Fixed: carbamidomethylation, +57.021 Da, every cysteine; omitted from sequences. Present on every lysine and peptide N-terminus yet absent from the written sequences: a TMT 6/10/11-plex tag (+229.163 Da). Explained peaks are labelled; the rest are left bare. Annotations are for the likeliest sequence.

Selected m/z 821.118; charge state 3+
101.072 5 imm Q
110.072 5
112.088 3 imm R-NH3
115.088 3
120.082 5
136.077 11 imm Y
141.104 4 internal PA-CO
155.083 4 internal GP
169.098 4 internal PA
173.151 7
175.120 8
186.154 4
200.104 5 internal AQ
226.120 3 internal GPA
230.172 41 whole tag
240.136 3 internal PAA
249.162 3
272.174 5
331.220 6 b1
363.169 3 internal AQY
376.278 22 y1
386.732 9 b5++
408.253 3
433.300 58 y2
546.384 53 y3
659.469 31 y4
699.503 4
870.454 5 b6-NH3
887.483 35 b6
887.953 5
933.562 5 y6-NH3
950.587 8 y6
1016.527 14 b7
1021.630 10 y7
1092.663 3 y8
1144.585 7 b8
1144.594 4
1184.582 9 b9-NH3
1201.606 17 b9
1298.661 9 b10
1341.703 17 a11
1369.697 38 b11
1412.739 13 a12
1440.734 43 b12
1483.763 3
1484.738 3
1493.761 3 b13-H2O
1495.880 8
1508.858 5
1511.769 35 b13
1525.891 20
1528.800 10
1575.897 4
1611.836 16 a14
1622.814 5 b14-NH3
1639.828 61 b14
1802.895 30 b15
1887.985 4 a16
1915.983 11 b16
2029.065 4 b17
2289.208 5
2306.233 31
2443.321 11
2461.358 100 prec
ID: TIGRDDQ(deam)QGPAAAQYIIGK
Estimated confidence: 0.98
Molecular formula: C102[13C]8H179N27[15N]2O34
Monoisotopic mass: 2460.3378 Da
Matched intensity: 83%
From protein: ABC-type transporter, periplasmic component: HAAT family (livK1, Q0K8G3)
Residues: 142-160
Organism: Cupriavidus necator
Measured neutral mass: 2460.332 Da
Order not shown by the fragments: I2-D5

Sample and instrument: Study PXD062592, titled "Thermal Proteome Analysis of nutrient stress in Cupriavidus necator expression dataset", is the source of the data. Sample species: Cupriavidus necator H16. Sample details: strain: H16; material: cells. Digestion was done with trypsin. Source instrument: Q Exactive. Note that fragments of known charge are reported as if singly charged.